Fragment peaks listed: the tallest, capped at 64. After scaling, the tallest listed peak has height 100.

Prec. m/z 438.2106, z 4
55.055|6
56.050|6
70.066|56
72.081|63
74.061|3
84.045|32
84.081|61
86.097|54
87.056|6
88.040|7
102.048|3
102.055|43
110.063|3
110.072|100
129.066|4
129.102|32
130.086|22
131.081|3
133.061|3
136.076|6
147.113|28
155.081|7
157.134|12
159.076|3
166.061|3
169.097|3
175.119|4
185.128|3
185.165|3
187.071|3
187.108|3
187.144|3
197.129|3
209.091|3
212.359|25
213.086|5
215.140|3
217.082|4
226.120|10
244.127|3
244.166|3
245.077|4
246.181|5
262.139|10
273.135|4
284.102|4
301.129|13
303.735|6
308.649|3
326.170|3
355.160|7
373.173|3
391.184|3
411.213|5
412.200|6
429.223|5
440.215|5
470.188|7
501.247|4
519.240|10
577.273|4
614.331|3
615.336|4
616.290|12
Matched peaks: 147.113 = y1 +K, 74.061 = y1^2, 262.139 = y2 +D, 391.184 = y3 +E, 519.240 = y5 +GA, 616.290 = y6 +P, 308.649 = y6^2, 373.173 = y7^2 +E, 429.223 = b3 +KYH, 129.102 = y1-H2O, 130.086 = y1-NH3, 244.127 = y2-H2O, 411.213 = b3-H2O, 412.200 = b3-NH3, 129.066 = int(GA), 155.081 = int(PG), 213.086 = int(PD), 217.082 = int(ED-CO), 226.120 = int(PGA), 245.077 = int(ED), 273.135 = int(YH-CO), 301.129 = int(YH), 326.170 = int(PDL), 355.160 = int(EPGA), 440.215 = int(PDLN), 470.188 = int(PGAED), 577.273 = int(PDLNH), 70.066 = P immonium, 84.045 = E-H2O immonium, 84.081 = K-NH3 immonium, 86.097 = L/I immonium, 87.056 = N immonium, 88.040 = D immonium, 102.055 = E immonium, 110.072 = H immonium, 136.076 = Y immonium
Top hit: KYHPDLNHEPGAEDK (very strong, 99%)
Mods: none | Theoretical neutral mass: 1748.8118 Da | Matched intensity: 75% | Bonds covered: 7 of 14 | From protein: DnaJ-class molecular chaperone with C-terminal Zn finger domain (DnaJ) (R53137_KAKDMLNK_00125, A0ABN9YM64)

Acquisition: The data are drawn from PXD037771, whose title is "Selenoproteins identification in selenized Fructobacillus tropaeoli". Species of origin: Fructobacillus tropaeoli. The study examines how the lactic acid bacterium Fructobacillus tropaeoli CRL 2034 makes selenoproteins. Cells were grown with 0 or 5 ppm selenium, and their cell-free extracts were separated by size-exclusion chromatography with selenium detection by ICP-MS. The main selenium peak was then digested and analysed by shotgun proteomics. Sample details: strain: CRL 2034; material: cell-free extract; medium: MRSf; time: 24 h growth; extract: size-exclusion chromatography selenium peak fraction, trypsin digest. Protease for the digest: trypsin. Fragment spectra were generated by HCD and measured on Q Exactive HF.